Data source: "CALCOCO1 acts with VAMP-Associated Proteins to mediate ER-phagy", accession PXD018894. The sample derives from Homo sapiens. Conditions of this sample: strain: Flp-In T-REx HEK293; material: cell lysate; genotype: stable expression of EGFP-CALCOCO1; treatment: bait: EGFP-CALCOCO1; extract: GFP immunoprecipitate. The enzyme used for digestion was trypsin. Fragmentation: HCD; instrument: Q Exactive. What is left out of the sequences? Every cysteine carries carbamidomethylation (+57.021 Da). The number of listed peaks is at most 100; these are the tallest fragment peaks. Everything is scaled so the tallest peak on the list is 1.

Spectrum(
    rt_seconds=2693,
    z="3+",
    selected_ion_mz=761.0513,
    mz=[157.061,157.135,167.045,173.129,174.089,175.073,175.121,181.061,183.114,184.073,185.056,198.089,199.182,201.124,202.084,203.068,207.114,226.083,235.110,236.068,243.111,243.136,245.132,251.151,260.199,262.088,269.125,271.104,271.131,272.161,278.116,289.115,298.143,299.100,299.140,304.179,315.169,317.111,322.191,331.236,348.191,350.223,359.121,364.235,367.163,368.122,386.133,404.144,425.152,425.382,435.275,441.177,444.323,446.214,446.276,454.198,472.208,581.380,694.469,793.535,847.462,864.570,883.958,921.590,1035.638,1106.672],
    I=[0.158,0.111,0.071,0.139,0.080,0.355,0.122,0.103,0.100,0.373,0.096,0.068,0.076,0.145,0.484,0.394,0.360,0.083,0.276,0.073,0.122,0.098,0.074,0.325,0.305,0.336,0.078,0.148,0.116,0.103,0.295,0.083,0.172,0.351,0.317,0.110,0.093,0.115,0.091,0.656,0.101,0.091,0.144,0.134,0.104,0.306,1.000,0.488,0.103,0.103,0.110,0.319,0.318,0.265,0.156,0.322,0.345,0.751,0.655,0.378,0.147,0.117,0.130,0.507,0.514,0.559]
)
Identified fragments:
y2	260.20
y3	331.24
y4	444.32
y5	581.38
y6	694.47
y7	793.54
y8	864.57
y9	921.59
y10	1035.64
y11	1106.67
b2	203.07
b3	317.11
b4	404.14
b2-H2O	185.06
b3-H2O	299.10
b4-H2O	386.13
a2	175.07
a3	289.12
internal SL-CO	173.13
internal SN-CO	174.09
internal SL-H2O	183.11
internal SN-H2O	184.07
internal SL	201.12
internal SN	202.08
internal AY-CO	207.11
internal AY	235.11
internal ANG	243.11
internal IH	251.15
internal NM[Oxidation]	262.09
internal SLA	272.16
internal YN	278.12
internal NSL	315.17
internal HLA	322.19
internal LAY	348.19
internal VIH	350.22
internal IHL	364.24
internal YNM[Oxidation]	425.15
internal IHLA	435.28
internal YYN	441.18
Assignment: DSNSLAYYNM[Oxidation]ANGAVIHLALK (confidence 0.99)
Mods: oxidation on M10; Calculated monoisotopic mass: 2280.1209 Da; Bond coverage: 13 of 20; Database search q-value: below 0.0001; Species: Homo sapiens; Measured neutral mass: 2280.132 Da